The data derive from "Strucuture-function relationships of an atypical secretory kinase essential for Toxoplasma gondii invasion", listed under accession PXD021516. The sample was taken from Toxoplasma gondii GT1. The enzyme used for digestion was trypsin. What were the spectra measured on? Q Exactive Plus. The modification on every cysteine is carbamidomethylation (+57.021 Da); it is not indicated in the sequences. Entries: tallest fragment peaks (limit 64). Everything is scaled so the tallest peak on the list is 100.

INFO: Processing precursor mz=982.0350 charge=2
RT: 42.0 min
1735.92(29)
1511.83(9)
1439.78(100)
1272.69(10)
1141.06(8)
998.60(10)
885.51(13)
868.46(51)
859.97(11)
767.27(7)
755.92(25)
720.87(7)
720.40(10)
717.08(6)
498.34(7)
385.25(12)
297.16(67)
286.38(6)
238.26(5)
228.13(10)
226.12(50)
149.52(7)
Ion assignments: y3 +PLR = 385.25 | y4 +L = 498.34 | y9 = 885.51 | y10 +I = 998.60 | y15 = 1439.78 | y15++ = 720.40 | y16++ +A = 755.92 | y18 +PQ = 1735.92 | y18++ = 868.46 | b2 +VQ = 228.13 | y18-NH3++ = 859.97 | internal QP = 226.12 | internal PQA = 297.16
Proposed peptides:
  VQPQAPAGTDISGGSVLPLR 0.90
PTMs: none | Chemical formula: C85H143N25O28 | Monoisotopic mass: 1962.0534 Da | Matched intensity: 86% | Cleavages seen: 7 of 19 | From protein: Putative edge expressed protein (TGGT1_219080, S7V1M7) | Residues: 5-24